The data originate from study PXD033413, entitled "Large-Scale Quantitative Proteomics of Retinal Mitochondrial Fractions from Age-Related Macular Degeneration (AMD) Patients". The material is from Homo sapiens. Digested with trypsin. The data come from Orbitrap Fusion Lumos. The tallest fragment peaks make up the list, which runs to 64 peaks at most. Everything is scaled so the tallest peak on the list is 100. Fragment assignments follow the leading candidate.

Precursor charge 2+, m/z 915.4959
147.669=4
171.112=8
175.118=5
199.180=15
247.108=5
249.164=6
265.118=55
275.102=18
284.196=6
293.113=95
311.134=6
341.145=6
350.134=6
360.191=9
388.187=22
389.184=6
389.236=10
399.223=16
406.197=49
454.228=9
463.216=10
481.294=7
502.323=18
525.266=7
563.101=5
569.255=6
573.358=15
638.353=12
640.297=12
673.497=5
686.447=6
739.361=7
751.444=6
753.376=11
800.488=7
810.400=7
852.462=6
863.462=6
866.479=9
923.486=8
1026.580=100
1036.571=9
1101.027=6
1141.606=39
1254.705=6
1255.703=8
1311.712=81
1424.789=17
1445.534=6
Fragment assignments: [(389.236, "y3 +LEK"), (502.323, "y4 +L"), (573.358, "y5 +A"), (686.447, "y6 +L"), (800.488, "y7 +N"), (1026.580, "y9 +PE"), (1141.606, "y10 +D"), (1254.705, "y11 +L"), (1311.712, "y12 +G"), (1424.789, "y13 +I"), (293.113, "b2 +EY"), (406.197, "b3 +L"), (275.102, "b2-H2O"), (388.187, "b3-H2O"), (265.118, "a2"), (171.112, "internal IG"), (284.196, "internal LIG"), (341.145, "internal PEN"), (399.223, "internal IGLD"), (454.228, "internal PENL"), (525.266, "internal PENLA"), (638.353, "internal PENLAL"), (1255.703, "y11 iso1")]
Proposed peptide: EYLIGLDPENLALLEK
Confidence: 99%
Not ruled out: nothing close
Theoretical neutral mass: 1828.9822 Da | Matched intensity: 77% | Bonds covered: 11 of 15 | Organism: Homo sapiens | Neutral mass: 1828.977 Da | Residues the ladder does not order: E1-Y2, P8-E9, L14-K16